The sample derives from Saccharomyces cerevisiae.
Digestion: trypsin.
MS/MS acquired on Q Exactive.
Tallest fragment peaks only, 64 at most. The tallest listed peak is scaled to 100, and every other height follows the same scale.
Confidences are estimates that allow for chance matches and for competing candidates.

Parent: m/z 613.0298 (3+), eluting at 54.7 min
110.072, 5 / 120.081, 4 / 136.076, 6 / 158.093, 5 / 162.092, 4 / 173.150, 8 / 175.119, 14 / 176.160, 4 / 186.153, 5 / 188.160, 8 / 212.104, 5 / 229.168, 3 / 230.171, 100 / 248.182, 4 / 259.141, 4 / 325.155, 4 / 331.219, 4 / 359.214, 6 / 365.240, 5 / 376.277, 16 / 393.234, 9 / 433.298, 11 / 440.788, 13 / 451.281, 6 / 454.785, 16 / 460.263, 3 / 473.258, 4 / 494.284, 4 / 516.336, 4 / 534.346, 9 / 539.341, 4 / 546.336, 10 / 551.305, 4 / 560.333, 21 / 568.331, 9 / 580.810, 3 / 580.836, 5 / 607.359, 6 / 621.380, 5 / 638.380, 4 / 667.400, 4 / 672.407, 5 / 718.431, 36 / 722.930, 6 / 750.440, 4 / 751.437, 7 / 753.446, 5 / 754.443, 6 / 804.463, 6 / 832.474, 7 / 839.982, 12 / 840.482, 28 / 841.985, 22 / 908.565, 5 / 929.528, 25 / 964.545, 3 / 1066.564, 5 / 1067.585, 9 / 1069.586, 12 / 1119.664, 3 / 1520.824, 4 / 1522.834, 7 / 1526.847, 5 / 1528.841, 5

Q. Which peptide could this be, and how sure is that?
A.
* [+229.1629]-YTGK[+229.1629]PNPSTGK[+229.1629]	high, 99%

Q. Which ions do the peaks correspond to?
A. cleaved tag at 230.171 | y5 at 718.431 | y7 at 929.528 | b6++ at 560.333 | b4++ at 454.785 | y1 at 376.277 | y2 at 433.298 | b1 at 393.234 | y3 at 534.346 | y6 at 832.474 | y10++ at 722.930 | immonium Y at 136.076 | prec-NH3+++ at 607.359 | a1 at 365.240 | y4 at 621.380 | y9++ at 672.407 | b4 at 908.565 | b3 at 551.305 | b2 at 494.284 | y3-H2O at 516.336 | b6 at 1119.664

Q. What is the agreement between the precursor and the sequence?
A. The m/z calculates to 613.0311, so the error is -2.1 ppm.